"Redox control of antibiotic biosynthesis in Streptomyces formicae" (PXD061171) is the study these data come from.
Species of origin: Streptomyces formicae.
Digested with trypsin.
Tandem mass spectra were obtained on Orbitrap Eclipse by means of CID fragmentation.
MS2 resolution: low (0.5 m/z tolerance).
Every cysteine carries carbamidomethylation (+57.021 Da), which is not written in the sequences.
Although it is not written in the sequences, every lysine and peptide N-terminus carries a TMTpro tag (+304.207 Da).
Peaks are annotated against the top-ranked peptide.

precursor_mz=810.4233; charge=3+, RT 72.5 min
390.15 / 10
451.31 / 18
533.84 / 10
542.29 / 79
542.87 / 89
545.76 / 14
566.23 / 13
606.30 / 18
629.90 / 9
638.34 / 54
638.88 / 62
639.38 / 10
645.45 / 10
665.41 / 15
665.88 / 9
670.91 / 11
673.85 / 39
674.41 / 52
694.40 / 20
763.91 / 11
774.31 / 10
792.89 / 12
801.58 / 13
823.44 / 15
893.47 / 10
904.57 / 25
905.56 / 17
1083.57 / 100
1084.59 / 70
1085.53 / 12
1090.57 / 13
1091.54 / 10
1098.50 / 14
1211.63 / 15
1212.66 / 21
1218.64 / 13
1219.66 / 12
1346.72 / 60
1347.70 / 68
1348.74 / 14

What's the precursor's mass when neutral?
2428.248 Da [(m/z − 1.00728) × 3].

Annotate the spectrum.
1083.57 → y(6)
542.29 → y(6)^2
1084.59 → y(6)+i
1346.72 → b(10)
638.34 → b(9)^2
673.85 → b(10)^2
904.57 → b(6)
694.40 → y(3)
606.30 → y(8)^2
451.31 → y(1)
905.56 → b(6)+i
1211.63 → y(8)
823.44 → y(4)
545.76 → b(7)^2
566.23 → y(2)
1090.57 → b(7)
1218.64 → b(8)
1219.66 → b(8)+i
1091.54 → b(7)+i

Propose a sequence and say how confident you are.
VLDSGQWQGAPYEQDK
Reliability: 99%

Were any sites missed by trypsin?
No missed cleavages.

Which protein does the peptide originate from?
Lipoprotein (KY5_0159c, A0A291Q0Z9), residues 484 to 499.

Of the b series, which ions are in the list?
b6, b7, b8, b9 and b10.

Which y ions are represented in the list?
y1, y2, y3, y4, y6 and y8.